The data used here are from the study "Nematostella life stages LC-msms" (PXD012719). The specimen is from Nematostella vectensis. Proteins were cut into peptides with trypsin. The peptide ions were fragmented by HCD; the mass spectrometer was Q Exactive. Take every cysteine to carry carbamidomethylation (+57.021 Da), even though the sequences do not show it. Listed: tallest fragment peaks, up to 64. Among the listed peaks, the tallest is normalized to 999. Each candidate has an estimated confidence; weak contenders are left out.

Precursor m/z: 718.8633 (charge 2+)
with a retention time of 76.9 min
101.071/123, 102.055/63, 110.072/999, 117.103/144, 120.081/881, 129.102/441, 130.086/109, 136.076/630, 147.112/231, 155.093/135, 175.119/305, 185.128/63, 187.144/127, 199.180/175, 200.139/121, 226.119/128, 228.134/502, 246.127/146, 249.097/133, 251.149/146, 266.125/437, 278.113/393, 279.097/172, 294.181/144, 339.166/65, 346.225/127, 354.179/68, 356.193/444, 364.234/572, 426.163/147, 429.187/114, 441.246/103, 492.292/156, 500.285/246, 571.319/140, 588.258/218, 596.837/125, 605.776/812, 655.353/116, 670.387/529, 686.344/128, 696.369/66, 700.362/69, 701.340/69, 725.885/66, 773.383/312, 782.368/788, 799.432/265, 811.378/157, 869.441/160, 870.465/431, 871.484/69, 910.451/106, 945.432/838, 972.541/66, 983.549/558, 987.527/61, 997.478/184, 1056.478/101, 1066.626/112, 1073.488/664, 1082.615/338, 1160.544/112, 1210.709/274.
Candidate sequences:
1) LLHQYPFMMTR	firm, 99%
Molecular formula: C66H101N17O15S2; Calculated monoisotopic mass: 1435.7104 Da; Error: +1.1 ppm; Intensity explained: 47%; Bond coverage: 5 of 10; Order not shown by the fragments: P6-T10
Fragment annotation: imm Q 101.07; imm H 110.07; imm F 120.08; imm Y 136.08; y1 175.12; a2 199.18; int LH 251.15; int HQ 266.13; b3-H2O 346.23; b3 364.23; int HQY 429.19; b4 492.29; y9^2+ 605.78; b5 655.35; y6 782.37; y7 945.43; y8 1073.49